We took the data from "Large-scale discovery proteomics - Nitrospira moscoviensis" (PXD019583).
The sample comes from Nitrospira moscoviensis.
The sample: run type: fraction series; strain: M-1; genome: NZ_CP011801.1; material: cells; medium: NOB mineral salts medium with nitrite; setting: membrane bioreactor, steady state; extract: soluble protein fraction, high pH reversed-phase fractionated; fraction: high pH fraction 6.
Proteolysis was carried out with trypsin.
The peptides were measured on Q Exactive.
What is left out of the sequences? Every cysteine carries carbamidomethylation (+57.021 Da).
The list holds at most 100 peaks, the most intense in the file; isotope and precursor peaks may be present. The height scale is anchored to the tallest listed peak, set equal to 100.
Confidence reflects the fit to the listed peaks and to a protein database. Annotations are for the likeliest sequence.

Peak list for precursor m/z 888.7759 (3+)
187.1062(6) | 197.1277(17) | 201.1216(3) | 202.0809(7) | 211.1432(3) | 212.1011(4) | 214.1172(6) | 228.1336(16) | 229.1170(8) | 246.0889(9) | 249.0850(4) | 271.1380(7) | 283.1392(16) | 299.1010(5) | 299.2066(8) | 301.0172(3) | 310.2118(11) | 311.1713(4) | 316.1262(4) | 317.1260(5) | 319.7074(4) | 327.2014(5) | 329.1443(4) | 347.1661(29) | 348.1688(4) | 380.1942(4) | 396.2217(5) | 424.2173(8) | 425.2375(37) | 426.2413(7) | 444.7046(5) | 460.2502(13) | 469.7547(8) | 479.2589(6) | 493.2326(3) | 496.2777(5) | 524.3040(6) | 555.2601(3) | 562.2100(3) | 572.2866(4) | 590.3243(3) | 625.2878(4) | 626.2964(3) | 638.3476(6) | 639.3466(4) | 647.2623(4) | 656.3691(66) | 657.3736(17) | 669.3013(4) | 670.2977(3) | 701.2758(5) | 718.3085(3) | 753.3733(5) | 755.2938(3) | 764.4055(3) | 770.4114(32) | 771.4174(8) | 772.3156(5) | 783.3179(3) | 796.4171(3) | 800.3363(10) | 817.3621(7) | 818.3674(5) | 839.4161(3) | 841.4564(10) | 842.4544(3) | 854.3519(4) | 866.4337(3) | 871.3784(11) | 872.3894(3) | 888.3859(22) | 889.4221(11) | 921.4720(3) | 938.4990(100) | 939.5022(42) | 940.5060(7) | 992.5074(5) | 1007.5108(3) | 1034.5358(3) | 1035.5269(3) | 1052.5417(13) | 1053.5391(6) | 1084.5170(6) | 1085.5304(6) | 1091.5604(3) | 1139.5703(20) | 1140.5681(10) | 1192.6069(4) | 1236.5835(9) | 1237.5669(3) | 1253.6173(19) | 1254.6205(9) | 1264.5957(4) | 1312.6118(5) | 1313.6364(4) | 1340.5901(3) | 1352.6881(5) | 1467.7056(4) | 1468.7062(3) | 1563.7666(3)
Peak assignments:
197.1277	internal PV
201.1216	internal LD-CO
202.0809	internal NS
212.1011	internal NP
214.1172	internal VN
228.1336	b3+
229.1170	internal LD
246.0889	internal NM
271.1380	internal GVN
283.1392	internal NPA
299.2066	a4+
310.2118	internal PVL
311.1713	internal NPV
316.1262	internal NSN
317.1260	internal NMA
327.2014	b4+
329.1443	internal DVN
347.1661	y3+
348.1688	y3+ isotope
380.1942	internal PANP
424.2173	b5-NH3+
425.2375	internal PVLD
426.2413	internal PVLD isotope
460.2502	y4+
469.7547	y9++
479.2589	internal PANPV
524.3040	internal PVLDV
555.2601	b6-NH3+
572.2866	b6+
638.3476	internal PVLDVN
639.3466	internal PVLDVN isotope
656.3691	y6+
657.3736	y6+ isotope
669.3013	b7-NH3+
770.4114	y7+
771.4174	y7+ isotope
800.3363	b8-NH3+
817.3621	b8+
818.3674	b8+ isotope
841.4564	y8+
842.4544	y8+ isotope
871.3784	b9-NH3+
872.3894	b9-NH3+ isotope
921.4720	y9-NH3+
938.4990	y9+
939.5022	y9+ isotope
940.5060	y9+ 2nd isotope
1034.5358	y10-H2O+
1052.5417	y10+
1053.5391	y10+ isotope
1084.5170	b11+
1139.5703	y11+
1140.5681	y11+ isotope
1236.5835	y12-NH3+
1253.6173	y12+
1254.6205	y12+ isotope
1352.6881	y13+
1467.7056	y14+
1468.7062	y14+ isotope
1563.7666	y15-NH3+
ID: AVGVNMNMAPVLDVNSNPANPVIGDR
Estimated probability: 0.99
Chemical formula: C112H186N34O37S2; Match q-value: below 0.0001; Source protein: Beta-N-acetylglucosaminidase (nagZ, A0A0K2G6R4); Residues: 115-140; Organism: Nitrospira moscoviensis